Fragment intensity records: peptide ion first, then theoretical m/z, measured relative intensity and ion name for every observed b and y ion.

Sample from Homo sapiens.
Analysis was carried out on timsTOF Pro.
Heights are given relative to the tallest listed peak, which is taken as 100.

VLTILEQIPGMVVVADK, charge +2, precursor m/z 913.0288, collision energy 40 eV
BEGIN PEAKS
  x: 213.160; rel: 81; ion: b2
  x: 314.207; rel: 50; ion: b3
  x: 333.177; rel: 21; ion: y3
  x: 427.292; rel: 53; ion: b4
  x: 432.245; rel: 71; ion: y4
  x: 531.314; rel: 95; ion: y5
  x: 540.376; rel: 52; ion: b5
  x: 630.382; rel: 59; ion: y6
  x: 669.418; rel: 24; ion: b6
  x: 797.477; rel: 66; ion: b7
  x: 818.444; rel: 23; ion: y8
  x: 910.561; rel: 27; ion: b8
  x: 915.497; rel: 100; ion: y9
  x: 1028.581; rel: 88; ion: y10
  x: 1156.639; rel: 48; ion: y11
  x: 1285.682; rel: 43; ion: y12
  x: 1393.812; rel: 12; ion: b13
  x: 1398.766; rel: 26; ion: y13
END PEAKS

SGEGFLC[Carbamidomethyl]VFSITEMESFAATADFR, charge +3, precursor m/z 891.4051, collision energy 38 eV
BEGIN PEAKS
  x: 322.187; rel: 52; ion: y2
  x: 437.214; rel: 28; ion: y3
  x: 478.193; rel: 32; ion: b5
  x: 508.251; rel: 79; ion: y4
  x: 591.277; rel: 50; ion: b6
  x: 609.299; rel: 100; ion: y5
  x: 623.282; rel: 8; ion: y11^2
  x: 680.336; rel: 70; ion: y6
  x: 738.327; rel: 18; ion: y13^2
  x: 751.308; rel: 6; ion: b7
  x: 751.373; rel: 57; ion: y7
  x: 850.376; rel: 6; ion: b8
  x: 898.442; rel: 25; ion: y8
  x: 985.474; rel: 29; ion: y9
  x: 997.445; rel: 31; ion: b9
  x: 1084.477; rel: 14; ion: b10
  x: 1114.516; rel: 6; ion: y10
  x: 1197.561; rel: 44; ion: b11
  x: 1245.557; rel: 14; ion: y11
  x: 1298.609; rel: 7; ion: b12
  x: 1427.651; rel: 14; ion: b13
END PEAKS

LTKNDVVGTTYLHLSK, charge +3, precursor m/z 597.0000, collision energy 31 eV
BEGIN PEAKS
  x: 484.288; rel: 56; ion: y4
  x: 572.304; rel: 34; ion: b5
  x: 596.814; rel: 37; ion: b11^2
  x: 671.372; rel: 100; ion: b6
  x: 760.435; rel: 85; ion: y6
  x: 861.483; rel: 82; ion: y7
  x: 1019.552; rel: 90; ion: y9
  x: 1192.621; rel: 74; ion: b11
END PEAKS

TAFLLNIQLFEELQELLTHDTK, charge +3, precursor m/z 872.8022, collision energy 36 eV
BEGIN PEAKS
  x: 320.160; rel: 44; ion: b3
  x: 363.187; rel: 59; ion: y3
  x: 433.245; rel: 72; ion: b4
  x: 500.246; rel: 23; ion: y4
  x: 546.329; rel: 10; ion: b5
  x: 601.294; rel: 30; ion: y5
  x: 660.372; rel: 21; ion: b6
  x: 728.370; rel: 43; ion: y12^2
  x: 801.904; rel: 66; ion: y13^2
  x: 827.462; rel: 60; ion: y7
  x: 858.446; rel: 49; ion: y14^2
  x: 922.475; rel: 44; ion: y15^2
  x: 956.505; rel: 24; ion: y8
  x: 979.017; rel: 82; ion: y16^2
  x: 1014.598; rel: 27; ion: b9
  x: 1036.039; rel: 100; ion: y17^2
  x: 1084.563; rel: 9; ion: y9
  x: 1092.581; rel: 48; ion: y18^2
  x: 1149.123; rel: 54; ion: y19^2
  x: 1197.647; rel: 9; ion: y10
  x: 1222.657; rel: 34; ion: y20^2
  x: 1455.733; rel: 9; ion: y12
  x: 1602.801; rel: 21; ion: y13
END PEAKS

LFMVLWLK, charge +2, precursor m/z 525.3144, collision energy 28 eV
BEGIN PEAKS
  x: 260.197; rel: 48; ion: y2
  x: 261.160; rel: 36; ion: b2
  x: 446.276; rel: 81; ion: y3
  x: 491.269; rel: 8; ion: b4
  x: 559.360; rel: 49; ion: y4
  x: 658.429; rel: 59; ion: y5
  x: 789.469; rel: 100; ion: y6
  x: 790.432; rel: 7; ion: b6
  x: 936.538; rel: 26; ion: y7
END PEAKS

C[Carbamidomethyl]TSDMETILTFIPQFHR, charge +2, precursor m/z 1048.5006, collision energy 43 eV
BEGIN PEAKS
  x: 312.178; rel: 75; ion: y2
  x: 459.246; rel: 100; ion: y3
  x: 464.145; rel: 82; ion: b4
  x: 587.305; rel: 14; ion: y4
  x: 684.358; rel: 68; ion: y5
  x: 724.228; rel: 25; ion: b6
  x: 797.442; rel: 43; ion: y6
  x: 825.275; rel: 47; ion: b7
  x: 938.359; rel: 40; ion: b8
  x: 944.510; rel: 28; ion: y7
  x: 1045.558; rel: 74; ion: y8
  x: 1051.443; rel: 68; ion: b9
  x: 1152.491; rel: 32; ion: b10
  x: 1158.642; rel: 61; ion: y9
  x: 1271.726; rel: 56; ion: y10
  x: 1299.560; rel: 26; ion: b11
  x: 1372.774; rel: 88; ion: y11
  x: 1412.644; rel: 29; ion: b12
  x: 1501.816; rel: 12; ion: y12
  x: 1509.696; rel: 51; ion: b13
END PEAKS

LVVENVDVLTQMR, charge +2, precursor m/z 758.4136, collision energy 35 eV
BEGIN PEAKS
  x: 434.218; rel: 65; ion: y3
  x: 441.271; rel: 100; ion: b4
  x: 535.266; rel: 67; ion: y4
  x: 555.314; rel: 71; ion: b5
  x: 648.350; rel: 35; ion: y5
  x: 654.382; rel: 73; ion: b6
  x: 747.418; rel: 75; ion: y6
  x: 769.409; rel: 71; ion: b7
  x: 862.445; rel: 48; ion: y7
  x: 961.514; rel: 89; ion: y8
  x: 1075.556; rel: 14; ion: y9
  x: 1204.599; rel: 30; ion: y10
  x: 1303.667; rel: 70; ion: y11
END PEAKS

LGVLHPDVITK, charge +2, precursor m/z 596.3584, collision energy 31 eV
BEGIN PEAKS
  x: 270.181; rel: 80; ion: b3
  x: 361.245; rel: 52; ion: y3
  x: 460.313; rel: 81; ion: y4
  x: 520.324; rel: 88; ion: b5
  x: 575.340; rel: 52; ion: y5
  x: 672.393; rel: 88; ion: y6
  x: 732.404; rel: 100; ion: b7
  x: 809.452; rel: 77; ion: y7
  x: 831.472; rel: 57; ion: b8
  x: 922.536; rel: 65; ion: y8
  x: 944.556; rel: 59; ion: b9
  x: 1045.604; rel: 35; ion: b10
  x: 1078.625; rel: 29; ion: y10
END PEAKS